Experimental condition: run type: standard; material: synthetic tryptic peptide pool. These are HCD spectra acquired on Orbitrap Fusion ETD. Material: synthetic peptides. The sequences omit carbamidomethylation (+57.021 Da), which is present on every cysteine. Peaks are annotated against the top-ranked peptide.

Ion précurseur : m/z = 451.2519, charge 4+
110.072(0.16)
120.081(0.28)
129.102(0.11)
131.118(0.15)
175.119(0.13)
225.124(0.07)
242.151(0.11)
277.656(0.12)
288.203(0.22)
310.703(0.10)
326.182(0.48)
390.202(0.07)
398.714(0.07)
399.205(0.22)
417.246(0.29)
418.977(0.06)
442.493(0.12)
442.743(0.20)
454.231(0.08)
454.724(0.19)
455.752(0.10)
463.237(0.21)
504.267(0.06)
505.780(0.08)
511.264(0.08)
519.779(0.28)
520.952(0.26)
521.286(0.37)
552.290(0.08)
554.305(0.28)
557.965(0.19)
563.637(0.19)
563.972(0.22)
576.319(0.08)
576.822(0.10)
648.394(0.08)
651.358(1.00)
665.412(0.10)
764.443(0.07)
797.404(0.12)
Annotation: 110.072: imm H; 120.081: imm F; 175.119: y1; 225.124: b2-NH3; 242.151: b2; 277.656: y4++; 288.203: y2; 326.182: y5++; 417.246: y3; 454.231: int. NELP; 504.267: y8++; 511.264: b8-NH3++; 519.779: b8++; 520.952: y12+++; 521.286: y12+++ 13C; 554.305: y4; 563.637: y13+++; 563.972: y13+++ 13C; 576.319: b9++; 576.822: b9++ 13C; 648.394: b5; 651.358: y5; 764.443: y6
Candidate: LQLRHFNELPHELR [99%]
Mods: none
Elemental formula: C81H128N26O21
Theoretical neutral mass: 1800.9747 Da
Mass error: +2.1 ppm
Matched intensity: 70%
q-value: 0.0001
Neutral mass: 1800.978 Da